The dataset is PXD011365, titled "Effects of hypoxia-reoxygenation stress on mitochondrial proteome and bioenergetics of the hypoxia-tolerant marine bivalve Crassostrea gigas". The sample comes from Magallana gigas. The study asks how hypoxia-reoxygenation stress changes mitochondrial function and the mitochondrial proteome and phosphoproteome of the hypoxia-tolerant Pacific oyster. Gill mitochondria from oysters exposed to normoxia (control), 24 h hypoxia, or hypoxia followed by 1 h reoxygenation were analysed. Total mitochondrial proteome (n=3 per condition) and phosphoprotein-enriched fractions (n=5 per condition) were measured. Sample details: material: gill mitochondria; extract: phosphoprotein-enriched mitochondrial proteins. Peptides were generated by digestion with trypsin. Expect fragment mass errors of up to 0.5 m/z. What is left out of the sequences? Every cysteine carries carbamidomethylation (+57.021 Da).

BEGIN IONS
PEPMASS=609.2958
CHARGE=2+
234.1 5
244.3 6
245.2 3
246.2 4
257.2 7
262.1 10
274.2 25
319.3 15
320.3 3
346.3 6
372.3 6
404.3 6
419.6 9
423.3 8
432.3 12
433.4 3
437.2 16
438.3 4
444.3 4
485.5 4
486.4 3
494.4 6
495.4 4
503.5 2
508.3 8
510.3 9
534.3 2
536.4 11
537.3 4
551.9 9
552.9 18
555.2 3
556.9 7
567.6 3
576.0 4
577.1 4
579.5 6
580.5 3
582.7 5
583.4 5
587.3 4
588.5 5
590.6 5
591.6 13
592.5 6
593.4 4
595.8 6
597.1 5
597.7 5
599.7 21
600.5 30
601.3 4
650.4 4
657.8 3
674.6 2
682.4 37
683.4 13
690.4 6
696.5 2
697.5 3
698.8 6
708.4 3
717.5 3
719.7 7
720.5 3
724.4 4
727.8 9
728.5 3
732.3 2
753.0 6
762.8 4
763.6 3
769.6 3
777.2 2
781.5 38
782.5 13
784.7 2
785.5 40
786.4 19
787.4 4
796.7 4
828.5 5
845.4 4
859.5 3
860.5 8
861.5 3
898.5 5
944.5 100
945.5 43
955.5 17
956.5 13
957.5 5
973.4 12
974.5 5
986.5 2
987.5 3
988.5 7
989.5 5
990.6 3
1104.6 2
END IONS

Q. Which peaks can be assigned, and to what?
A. y3 = 423.3, y4 = 510.3, y6 = 682.4, y7 = 781.5, y8 = 944.5, y9 = 1104.6, y9^2 = 552.9, b2 = 274.2, b3 = 437.2, b4 = 536.4, b6 = 708.4, b6-18 = 690.4, a2 = 246.2, a4 = 508.3, precursor-18^2 = 600.5, b3 iso1 = 438.3, b4 iso1 = 537.3, y6 iso1 = 683.4, y7 iso1 = 782.5, y8 iso1 = 945.5

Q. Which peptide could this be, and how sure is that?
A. LCYVATSFEK
Probability correct: 0.99

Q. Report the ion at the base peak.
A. m/z 944.5 is identified as y8, representing the last 8 residues (YVATSFEK), charge 1+.

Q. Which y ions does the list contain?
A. y3, y4, y6, y7, y8 and y9.

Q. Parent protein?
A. Actin, cytoplasmic (CGI_10022732, K1RU04), residues 217 to 226 (not unique: other genes encoding it, 1).

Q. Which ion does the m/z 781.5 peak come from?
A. The ion y7 accounts for m/z 781.5: the last 7 residues (VATSFEK), charge 1+.